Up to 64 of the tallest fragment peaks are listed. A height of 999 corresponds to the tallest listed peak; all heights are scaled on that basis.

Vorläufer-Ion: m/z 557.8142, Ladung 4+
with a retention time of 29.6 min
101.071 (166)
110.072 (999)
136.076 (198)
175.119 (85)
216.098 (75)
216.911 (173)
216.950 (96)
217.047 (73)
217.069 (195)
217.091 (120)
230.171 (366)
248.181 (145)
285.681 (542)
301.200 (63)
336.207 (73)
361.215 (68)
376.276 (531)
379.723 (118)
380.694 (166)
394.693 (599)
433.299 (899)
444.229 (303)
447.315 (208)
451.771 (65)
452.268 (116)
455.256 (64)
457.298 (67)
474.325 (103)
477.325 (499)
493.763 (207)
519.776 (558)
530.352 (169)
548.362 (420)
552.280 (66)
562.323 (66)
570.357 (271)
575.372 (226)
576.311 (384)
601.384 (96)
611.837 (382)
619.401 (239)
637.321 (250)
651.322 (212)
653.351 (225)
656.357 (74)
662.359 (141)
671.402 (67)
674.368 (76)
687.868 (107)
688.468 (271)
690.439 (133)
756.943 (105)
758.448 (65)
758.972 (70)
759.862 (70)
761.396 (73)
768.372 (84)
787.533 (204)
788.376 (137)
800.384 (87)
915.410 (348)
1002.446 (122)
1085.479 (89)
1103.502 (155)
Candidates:
#1 [TMT6plex]-AALAHSEEIATSQAAATK[TMT6plex]	0.99
Mods: a TMT 6/10/11-plex tag on the N-terminus and a TMT 6/10/11-plex tag on K18 | Chemical formula: C90[13C]8H164N24[15N]2O32 | Explained intensity: 41% | Backbone bonds with an ion: 10 of 17 | Measured neutral mass: 2227.228 Da | Order taken from the database: A1-E7, S12-Q13
Peaks accounted for: 376.276 (y1) | 477.325 (y2) | 548.362 (y3) | 619.401 (y4) | 690.439 (y5) | 455.256 (b7²⁺) | 519.776 (b8²⁺) | 576.311 (b9²⁺) | 611.837 (b10²⁺) | 662.359 (b11²⁺) | 530.352 (y3-H2O) | 601.384 (y4-H2O) | 301.200 (y4-H2O²⁺) | 653.351 (b11-H2O²⁺) | 761.396 (b13-NH3²⁺) | 101.071 (Q immonium) | 110.072 (H immonium) | 230.171 (whole tag)

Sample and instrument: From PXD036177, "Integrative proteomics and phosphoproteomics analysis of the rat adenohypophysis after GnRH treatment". Organism of origin: Rattus norvegicus. The peptides result from digestion with trypsin. How were the spectra acquired? On Q Exactive HF, using HCD.